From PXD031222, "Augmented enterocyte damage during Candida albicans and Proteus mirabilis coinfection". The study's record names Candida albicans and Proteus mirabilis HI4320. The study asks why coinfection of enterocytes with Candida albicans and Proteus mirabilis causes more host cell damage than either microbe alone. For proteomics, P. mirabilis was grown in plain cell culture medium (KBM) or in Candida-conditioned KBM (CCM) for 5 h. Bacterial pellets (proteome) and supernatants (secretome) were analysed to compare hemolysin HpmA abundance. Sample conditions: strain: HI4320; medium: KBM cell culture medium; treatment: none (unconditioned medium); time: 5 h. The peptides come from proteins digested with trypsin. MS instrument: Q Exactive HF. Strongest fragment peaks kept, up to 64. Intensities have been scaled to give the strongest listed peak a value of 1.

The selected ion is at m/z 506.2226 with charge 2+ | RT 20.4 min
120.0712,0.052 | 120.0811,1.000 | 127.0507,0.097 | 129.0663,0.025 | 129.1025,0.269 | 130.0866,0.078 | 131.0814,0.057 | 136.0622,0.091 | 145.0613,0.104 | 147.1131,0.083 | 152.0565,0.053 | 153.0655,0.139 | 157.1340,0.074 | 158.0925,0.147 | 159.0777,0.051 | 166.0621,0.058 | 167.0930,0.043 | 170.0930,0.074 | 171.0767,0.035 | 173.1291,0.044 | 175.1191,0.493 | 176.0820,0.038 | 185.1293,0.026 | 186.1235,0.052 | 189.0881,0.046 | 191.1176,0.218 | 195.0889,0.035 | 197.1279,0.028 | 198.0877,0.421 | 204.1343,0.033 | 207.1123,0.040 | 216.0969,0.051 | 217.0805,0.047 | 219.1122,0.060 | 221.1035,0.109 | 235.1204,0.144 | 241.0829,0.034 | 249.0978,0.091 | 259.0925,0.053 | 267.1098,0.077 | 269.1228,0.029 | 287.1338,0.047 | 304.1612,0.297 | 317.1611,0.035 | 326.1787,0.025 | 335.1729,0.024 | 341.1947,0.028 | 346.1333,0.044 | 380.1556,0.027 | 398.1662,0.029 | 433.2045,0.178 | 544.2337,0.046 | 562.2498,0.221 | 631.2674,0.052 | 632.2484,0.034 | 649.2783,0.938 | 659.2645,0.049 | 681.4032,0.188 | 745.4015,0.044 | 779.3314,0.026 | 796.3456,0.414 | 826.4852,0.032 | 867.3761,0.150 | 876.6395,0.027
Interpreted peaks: {"175.1191": "y1 +R", "304.1612": "y2 +E", "433.2045": "y3 +E", "562.2498": "y4 +E", "649.2783": "y5 +S", "796.3456": "y6 +F", "867.3761": "y7 +A", "145.0613": "b2 +GS", "216.0969": "b3 +A", "158.0925": "y1-NH3", "287.1338": "y2-NH3", "544.2337": "y4-H2O", "631.2674": "y5-H2O", "632.2484": "y5-NH3", "127.0507": "b2-H2O", "198.0877": "b3-H2O", "131.0814": "int SA-CO", "159.0777": "int SA", "189.0881": "int SE-CO", "191.1176": "int AF-CO", "217.0805": "int SE", "219.1122": "int AF", "241.0829": "int EE-H2O", "259.0925": "int EE", "120.0811": "imm. F"}
Candidates:
* GSAFSEEER (0.99)
Modifications: none; Theoretical neutral mass: 1010.4305 Da; Precursor error: +0.1 ppm; Bond coverage: 7 of 8; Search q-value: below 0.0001; Source protein: NAD-dependent malic enzyme (maeA, B4ESY2); Location: 29-37; Measured neutral mass: 1010.431 Da; Order taken from the database: G1-S2